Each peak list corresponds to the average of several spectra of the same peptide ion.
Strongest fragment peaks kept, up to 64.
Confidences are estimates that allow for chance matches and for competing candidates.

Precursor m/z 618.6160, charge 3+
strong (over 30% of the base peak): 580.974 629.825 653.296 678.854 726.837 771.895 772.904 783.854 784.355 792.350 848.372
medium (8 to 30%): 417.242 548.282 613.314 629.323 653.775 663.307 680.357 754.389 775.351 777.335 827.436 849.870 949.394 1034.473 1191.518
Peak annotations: [(417.242, "y3"), (548.282, "y4"), (663.307, "y5"), (792.350, "y6"), (1034.473, "y8"), (726.837, "y11++"), (783.854, "y12++"), (848.372, "y13++"), (949.394, "b8"), (1191.518, "b10"), (653.775, "b11++"), (784.355, "y12++ isotope")]
Peptide: GTENFDRELEDMIER (99%)
Modifications: none
Formula: C76H120N22O30S
Theoretical neutral mass: 1852.8261 Da
Cleavages seen: 9 of 14
Stretches of unproven order: G1-T2, F5-R7, I13-R15

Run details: Species sampled: Zea mays. Which fragmentation method? CID.